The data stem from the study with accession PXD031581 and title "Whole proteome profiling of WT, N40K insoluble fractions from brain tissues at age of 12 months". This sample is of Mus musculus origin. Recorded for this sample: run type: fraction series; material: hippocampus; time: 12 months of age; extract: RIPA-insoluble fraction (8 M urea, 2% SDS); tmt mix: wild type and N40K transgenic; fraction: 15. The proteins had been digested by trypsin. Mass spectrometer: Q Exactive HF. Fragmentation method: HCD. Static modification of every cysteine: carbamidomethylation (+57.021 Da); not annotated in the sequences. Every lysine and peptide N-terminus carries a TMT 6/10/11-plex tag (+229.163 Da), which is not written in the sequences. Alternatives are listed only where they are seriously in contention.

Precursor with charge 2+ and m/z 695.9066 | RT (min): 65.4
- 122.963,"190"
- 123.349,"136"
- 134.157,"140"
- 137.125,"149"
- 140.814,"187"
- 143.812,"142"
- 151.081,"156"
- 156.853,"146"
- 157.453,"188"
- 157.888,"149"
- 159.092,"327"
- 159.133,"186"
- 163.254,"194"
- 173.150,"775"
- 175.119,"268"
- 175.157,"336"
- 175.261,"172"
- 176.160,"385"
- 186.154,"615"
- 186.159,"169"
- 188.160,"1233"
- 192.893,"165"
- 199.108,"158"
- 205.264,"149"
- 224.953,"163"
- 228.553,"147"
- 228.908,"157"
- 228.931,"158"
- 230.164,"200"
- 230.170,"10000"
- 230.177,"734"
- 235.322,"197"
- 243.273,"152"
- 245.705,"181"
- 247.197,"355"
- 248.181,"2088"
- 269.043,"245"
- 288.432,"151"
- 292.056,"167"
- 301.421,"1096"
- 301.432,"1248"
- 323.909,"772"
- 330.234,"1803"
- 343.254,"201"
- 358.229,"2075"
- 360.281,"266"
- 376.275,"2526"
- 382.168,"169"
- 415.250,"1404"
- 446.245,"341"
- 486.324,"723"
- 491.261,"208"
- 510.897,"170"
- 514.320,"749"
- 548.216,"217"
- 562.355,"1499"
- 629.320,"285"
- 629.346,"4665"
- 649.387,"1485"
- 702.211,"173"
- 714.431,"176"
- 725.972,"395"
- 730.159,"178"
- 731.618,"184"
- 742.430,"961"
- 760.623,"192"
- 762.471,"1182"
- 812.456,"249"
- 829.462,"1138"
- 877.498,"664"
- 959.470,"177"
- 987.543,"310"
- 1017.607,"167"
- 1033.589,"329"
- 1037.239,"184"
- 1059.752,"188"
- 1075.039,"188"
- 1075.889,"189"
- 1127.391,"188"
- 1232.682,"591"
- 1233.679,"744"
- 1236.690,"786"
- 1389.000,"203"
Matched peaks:
y1 +K: 376.275
y2 +W: 562.355
y3 +S: 649.387
y4 +L: 762.471
y5 +D: 877.498
y7 +GV: 1033.589
b1 +Q: 358.229
b2 +G: 415.250
b3 +V: 514.320
b4 +D: 629.346
b5 +L: 742.430
b6 +S: 829.462
a1: 330.234
a3: 486.324
a5: 714.431
immonium W: 159.092
tag ion: 230.170
Proposed peptide: QGVDLSWK [strong]
Modified residues: only the fixed ones
Elemental formula: C58[13C]8H105N13[15N]2O17
Error: -2.5 ppm
Explained intensity: 59%
Backbone bonds with an ion: 7 of 7
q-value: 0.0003
From protein: GPI inositol-deacylase (Pgap1, Q3UUQ7)
Organism: Mus musculus
Order not shown by the fragments: none